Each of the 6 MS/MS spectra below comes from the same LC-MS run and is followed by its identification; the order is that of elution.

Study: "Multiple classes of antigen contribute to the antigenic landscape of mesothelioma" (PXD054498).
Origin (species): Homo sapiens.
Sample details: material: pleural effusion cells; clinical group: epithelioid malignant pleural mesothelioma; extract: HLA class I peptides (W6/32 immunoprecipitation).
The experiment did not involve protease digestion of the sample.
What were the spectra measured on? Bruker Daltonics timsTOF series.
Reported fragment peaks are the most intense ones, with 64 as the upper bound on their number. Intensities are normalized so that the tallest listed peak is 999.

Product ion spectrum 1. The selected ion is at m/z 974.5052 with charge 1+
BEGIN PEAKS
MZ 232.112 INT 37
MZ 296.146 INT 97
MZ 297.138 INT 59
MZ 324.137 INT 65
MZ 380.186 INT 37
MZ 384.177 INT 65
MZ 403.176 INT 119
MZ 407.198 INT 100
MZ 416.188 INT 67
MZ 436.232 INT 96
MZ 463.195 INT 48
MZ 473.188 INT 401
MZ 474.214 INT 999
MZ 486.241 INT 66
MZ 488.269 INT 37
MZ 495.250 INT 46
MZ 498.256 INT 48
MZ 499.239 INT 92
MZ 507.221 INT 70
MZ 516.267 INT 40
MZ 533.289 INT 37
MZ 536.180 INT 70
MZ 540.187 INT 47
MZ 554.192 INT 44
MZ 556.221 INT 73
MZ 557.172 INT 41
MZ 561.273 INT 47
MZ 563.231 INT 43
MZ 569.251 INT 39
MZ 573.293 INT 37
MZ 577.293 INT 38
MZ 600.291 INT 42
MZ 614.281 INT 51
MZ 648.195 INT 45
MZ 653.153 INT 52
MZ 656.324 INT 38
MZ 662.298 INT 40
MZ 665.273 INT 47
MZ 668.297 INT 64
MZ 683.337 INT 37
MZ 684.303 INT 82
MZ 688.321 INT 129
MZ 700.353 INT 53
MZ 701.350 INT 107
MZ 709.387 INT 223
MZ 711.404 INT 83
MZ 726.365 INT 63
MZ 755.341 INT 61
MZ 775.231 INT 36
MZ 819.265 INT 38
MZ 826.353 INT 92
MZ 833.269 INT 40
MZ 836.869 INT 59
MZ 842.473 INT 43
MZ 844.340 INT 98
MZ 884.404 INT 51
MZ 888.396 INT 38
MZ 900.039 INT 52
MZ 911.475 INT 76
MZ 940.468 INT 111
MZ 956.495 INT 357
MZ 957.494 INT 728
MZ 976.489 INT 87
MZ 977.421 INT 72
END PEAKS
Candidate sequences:
  QHHLGQAAL, confident
Calculated mass: 973.5094 Da
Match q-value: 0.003
Neutral mass: 973.498 Da
Residues whose order the peaks leave open: Q1-H2, A7-L9
Peak labels:
m/z 403.176: b3
m/z 436.232: internal HLGQ
m/z 488.269: a4
m/z 498.256: b4-18
m/z 499.239: b4-17
m/z 516.267: b4
m/z 573.293: b5
m/z 683.337: b6-18
m/z 684.303: b6-17
m/z 701.350: b6
m/z 709.387: y7
m/z 755.341: b7-17
m/z 956.495: prec-18
m/z 957.494: prec-17

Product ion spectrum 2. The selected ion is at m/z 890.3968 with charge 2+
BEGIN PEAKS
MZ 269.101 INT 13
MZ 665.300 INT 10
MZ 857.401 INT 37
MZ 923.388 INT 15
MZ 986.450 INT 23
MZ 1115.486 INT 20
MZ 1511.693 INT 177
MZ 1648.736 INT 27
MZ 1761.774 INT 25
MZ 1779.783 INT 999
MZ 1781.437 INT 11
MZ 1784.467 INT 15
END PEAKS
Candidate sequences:
  MHPDALEEPDDQNRI, fairly confident
Calculated mass: 1778.7894 Da
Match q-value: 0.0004
Neutral mass: 1778.779 Da
Residues whose order the peaks leave open: M1-H2, P3-L6, P9-I15
Peak labels:
m/z 269.101: b2
m/z 665.300: b6
m/z 857.401: y7
m/z 923.388: b8
m/z 986.450: y8
m/z 1115.486: y9
m/z 1511.693: y13
m/z 1779.783: prec

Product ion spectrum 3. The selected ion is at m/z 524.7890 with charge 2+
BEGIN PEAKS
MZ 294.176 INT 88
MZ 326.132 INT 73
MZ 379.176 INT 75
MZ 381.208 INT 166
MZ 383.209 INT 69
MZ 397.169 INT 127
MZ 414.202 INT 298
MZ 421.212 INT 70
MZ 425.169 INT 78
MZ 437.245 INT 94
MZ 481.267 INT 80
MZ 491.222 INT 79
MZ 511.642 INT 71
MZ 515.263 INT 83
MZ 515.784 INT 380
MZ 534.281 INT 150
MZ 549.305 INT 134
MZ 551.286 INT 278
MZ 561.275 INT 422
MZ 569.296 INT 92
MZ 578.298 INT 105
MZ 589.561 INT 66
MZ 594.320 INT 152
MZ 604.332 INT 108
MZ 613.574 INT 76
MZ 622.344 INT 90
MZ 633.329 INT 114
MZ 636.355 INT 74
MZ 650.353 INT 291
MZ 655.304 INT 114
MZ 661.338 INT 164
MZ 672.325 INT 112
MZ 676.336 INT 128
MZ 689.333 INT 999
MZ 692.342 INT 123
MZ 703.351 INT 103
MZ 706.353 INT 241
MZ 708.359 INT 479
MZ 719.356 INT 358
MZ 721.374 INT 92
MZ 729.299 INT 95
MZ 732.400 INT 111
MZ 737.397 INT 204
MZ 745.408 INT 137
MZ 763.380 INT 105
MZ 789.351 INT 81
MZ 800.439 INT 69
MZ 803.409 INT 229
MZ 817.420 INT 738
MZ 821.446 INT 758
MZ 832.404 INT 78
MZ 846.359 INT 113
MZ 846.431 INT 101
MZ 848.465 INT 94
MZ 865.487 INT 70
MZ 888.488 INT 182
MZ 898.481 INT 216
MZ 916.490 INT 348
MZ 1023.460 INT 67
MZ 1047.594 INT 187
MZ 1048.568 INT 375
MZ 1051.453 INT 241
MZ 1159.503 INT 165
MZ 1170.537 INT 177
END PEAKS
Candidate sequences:
  QVINNVSKF, confident
Calculated mass: 1047.5713 Da
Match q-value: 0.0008
Neutral mass: 1047.563 Da
Residues whose order the peaks leave open: Q1-V2, K8-F9
Peak labels:
m/z 294.176: y2
m/z 381.208: y3
m/z 437.245: b4-18
m/z 515.784: prec-18^2+
m/z 551.286: b5-18
m/z 569.296: b5
m/z 594.320: y5
m/z 650.353: b6-18
m/z 708.359: y6
m/z 737.397: b7-18
m/z 821.446: y7
m/z 865.487: b8-18
m/z 1048.568: prec

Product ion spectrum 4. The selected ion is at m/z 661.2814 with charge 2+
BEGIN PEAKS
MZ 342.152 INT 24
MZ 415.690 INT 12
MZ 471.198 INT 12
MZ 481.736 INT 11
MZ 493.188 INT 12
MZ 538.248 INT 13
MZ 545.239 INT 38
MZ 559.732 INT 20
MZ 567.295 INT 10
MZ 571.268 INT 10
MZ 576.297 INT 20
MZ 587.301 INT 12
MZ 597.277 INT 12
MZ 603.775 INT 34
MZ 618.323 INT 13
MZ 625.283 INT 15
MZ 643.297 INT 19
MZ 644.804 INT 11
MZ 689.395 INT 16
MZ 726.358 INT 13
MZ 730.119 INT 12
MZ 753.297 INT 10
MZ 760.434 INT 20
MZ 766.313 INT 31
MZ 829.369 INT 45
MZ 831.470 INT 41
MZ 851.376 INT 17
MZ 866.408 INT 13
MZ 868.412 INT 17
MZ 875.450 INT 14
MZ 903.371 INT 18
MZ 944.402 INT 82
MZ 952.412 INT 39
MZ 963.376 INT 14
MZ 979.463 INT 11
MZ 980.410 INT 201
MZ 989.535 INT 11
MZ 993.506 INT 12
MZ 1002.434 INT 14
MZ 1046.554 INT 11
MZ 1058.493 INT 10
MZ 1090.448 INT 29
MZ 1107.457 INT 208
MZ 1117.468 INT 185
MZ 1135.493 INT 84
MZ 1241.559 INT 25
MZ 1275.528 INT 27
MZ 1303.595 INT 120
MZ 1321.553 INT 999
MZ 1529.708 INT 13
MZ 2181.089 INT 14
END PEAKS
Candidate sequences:
  DVYDCRVEHW, confident
Calculated mass: 1320.5557 Da
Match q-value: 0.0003
Neutral mass: 1320.548 Da
Residues whose order the peaks leave open: R6-V7
Peak labels:
m/z 342.152: y2
m/z 471.198: y3
m/z 493.188: b4
m/z 545.239: y8-18^2+
m/z 603.775: y9^2+
m/z 726.358: y5
m/z 829.369: y6
m/z 851.376: b7
m/z 944.402: y7
m/z 952.412: a8
m/z 963.376: b8-17
m/z 980.410: b8
m/z 1090.448: y8-17
m/z 1107.457: y8
m/z 1117.468: b9
m/z 1321.553: prec

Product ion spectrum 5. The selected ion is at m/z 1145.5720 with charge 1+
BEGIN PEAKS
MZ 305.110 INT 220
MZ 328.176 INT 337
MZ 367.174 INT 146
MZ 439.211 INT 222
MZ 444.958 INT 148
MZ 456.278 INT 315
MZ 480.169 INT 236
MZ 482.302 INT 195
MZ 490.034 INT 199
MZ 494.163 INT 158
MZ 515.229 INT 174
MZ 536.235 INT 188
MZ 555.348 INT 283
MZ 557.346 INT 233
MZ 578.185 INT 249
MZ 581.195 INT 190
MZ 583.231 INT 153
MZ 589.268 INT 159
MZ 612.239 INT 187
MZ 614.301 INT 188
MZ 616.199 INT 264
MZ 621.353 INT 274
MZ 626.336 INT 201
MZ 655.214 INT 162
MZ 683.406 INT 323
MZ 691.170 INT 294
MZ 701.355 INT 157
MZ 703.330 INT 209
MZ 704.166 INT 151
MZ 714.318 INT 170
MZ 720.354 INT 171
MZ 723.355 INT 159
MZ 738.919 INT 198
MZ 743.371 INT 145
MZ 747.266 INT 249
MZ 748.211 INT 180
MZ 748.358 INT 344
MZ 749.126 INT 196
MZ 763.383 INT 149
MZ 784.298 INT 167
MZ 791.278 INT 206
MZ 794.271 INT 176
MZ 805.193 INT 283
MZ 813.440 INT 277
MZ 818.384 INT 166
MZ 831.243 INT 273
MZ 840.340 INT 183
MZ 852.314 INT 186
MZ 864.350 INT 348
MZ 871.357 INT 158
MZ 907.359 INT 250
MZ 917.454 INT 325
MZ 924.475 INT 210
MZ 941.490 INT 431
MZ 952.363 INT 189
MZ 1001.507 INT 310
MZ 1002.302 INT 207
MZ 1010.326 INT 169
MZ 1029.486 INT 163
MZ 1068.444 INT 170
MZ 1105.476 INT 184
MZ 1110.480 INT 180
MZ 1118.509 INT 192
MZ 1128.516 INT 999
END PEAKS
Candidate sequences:
  VEVKVQEEW, confident
Calculated mass: 1144.5764 Da
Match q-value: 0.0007
Neutral mass: 1144.565 Da
Residues whose order the peaks leave open: V1-E2
Peak labels:
m/z 328.176: b3
m/z 456.278: b4
m/z 555.348: b5
m/z 683.406: b6
m/z 818.384: y6
m/z 917.454: y7
m/z 924.475: b8-17
m/z 941.490: b8
m/z 1029.486: y8-17

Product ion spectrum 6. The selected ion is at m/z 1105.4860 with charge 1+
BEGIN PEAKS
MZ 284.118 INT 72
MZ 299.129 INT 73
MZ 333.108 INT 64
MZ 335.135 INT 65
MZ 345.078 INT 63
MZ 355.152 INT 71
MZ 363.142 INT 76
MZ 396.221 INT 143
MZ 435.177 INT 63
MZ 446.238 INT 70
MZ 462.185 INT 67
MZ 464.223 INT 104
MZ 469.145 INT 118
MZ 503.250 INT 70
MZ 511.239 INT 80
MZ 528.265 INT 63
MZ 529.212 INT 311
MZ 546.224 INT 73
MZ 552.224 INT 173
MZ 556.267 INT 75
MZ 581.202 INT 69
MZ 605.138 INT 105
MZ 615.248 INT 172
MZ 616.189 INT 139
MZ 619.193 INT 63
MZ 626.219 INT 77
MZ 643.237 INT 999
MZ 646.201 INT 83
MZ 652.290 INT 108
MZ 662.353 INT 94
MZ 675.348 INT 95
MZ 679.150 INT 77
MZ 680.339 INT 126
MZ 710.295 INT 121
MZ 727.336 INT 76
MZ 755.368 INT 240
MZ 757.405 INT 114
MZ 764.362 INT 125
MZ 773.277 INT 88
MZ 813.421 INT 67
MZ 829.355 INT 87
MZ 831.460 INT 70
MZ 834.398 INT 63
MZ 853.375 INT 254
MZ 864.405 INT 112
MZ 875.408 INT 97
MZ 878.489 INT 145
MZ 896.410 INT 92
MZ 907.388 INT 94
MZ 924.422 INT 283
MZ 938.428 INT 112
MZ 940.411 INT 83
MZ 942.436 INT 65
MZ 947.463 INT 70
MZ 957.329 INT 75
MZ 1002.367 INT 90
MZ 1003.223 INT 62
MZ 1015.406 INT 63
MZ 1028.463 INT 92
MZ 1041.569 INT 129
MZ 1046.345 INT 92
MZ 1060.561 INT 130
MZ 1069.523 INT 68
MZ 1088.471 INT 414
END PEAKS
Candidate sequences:
  DEFHNPLAY, confident
Calculated mass: 1104.4876 Da
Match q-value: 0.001
Neutral mass: 1104.479 Da
Residues whose order the peaks leave open: D1-H4, P6-L7
Peak labels:
m/z 396.221: internal NPLA
m/z 529.212: b4
m/z 615.248: a5
m/z 626.219: b5-17
m/z 643.237: b5
m/z 853.375: b7
m/z 907.388: b8-17
m/z 924.422: b8
m/z 1088.471: prec-17